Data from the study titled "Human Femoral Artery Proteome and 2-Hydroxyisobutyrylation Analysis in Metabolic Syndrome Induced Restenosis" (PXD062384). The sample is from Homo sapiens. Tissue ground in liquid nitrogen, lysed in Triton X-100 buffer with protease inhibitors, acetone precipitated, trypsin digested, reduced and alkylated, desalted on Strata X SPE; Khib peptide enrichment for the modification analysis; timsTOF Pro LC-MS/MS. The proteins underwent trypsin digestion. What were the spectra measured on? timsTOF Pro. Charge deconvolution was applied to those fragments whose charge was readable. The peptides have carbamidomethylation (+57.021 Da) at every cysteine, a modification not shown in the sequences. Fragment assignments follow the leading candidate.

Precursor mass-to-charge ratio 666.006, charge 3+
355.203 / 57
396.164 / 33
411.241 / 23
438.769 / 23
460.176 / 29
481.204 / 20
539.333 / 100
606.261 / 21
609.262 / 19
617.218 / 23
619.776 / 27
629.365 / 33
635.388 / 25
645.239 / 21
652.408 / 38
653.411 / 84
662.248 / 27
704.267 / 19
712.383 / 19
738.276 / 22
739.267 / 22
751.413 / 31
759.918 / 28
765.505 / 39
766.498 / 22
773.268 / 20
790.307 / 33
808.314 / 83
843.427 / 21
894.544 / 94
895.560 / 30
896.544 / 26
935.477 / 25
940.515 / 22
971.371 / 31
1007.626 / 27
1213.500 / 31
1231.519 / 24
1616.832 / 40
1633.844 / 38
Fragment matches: 355.20: y(3), 539.33: y(5), 652.41: y(6), 765.51: y(7), 894.54: y(8), 1007.63: y(9), 629.37: y(11)++, 759.92: y(14)++, 1633.84: y(15), 1231.52: b(11), 635.39: y(6)-NH3, 438.77: y(8)-H2O++, 751.41: y(14)-NH3++, 1616.83: y(15)-NH3, 460.18: b(4)-H2O, 808.31: b(8)-H2O, 971.37: b(9)-H2O, 1213.50: b(11)-H2O
Best match: QSFDSSSSYLELLALHAK [0.99]
Modified residues: none
Molecular formula: C89H138N22O30
Backbone bonds with an ion: 9 of 17
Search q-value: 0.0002
Protein: Ras-like protein family member 12 (RASL12, Q9NYN1)
Precursor neutral mass: 1994.996 Da
Order not shown by the fragments: Q1-F3, S8-Y9, A14-L15, H16-K18